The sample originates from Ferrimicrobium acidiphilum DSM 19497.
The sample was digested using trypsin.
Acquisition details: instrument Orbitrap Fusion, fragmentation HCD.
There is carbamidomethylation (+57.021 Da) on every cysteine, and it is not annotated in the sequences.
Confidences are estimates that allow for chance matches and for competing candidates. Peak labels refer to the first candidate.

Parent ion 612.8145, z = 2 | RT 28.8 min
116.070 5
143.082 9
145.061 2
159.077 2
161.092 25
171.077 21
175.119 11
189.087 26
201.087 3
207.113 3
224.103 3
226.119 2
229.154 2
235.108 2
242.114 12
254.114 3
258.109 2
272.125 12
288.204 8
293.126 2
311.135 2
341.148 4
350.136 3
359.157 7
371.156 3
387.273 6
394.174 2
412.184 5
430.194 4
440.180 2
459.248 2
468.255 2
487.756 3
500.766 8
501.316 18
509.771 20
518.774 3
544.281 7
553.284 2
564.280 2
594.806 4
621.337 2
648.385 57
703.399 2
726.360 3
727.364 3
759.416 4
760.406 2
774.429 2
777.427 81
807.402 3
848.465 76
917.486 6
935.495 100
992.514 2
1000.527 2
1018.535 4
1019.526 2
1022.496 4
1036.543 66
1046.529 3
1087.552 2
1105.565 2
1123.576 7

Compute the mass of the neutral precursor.
The value is 1223.614 Da, the product of (m/z − 1.00728) and 2.

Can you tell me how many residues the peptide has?
It contains 11 residues.

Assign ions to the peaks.
175.119	y1
288.204	y2
387.273	y3
501.316	y4
648.385	y5
777.427	y6
848.465	y7
935.495	y8
468.255	y8^2
1036.543	y9
518.774	y9^2
1123.576	y10
189.087	b2
759.416	y6-H2O
760.406	y6-NH3
917.486	y8-H2O
459.248	y8-H2O^2
1018.535	y9-H2O
1019.526	y9-NH3
509.771	y9-H2O^2
1105.565	y10-H2O
553.284	y10-H2O^2
171.077	b2-H2O
272.125	b3-H2O
359.157	b4-H2O
430.194	b5-H2O
161.092	a2
159.077	int(SA)
201.087	int(AE)

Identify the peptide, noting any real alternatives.
TSTSAEFNVLR
Probability: 0.99

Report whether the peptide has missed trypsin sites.
It has none.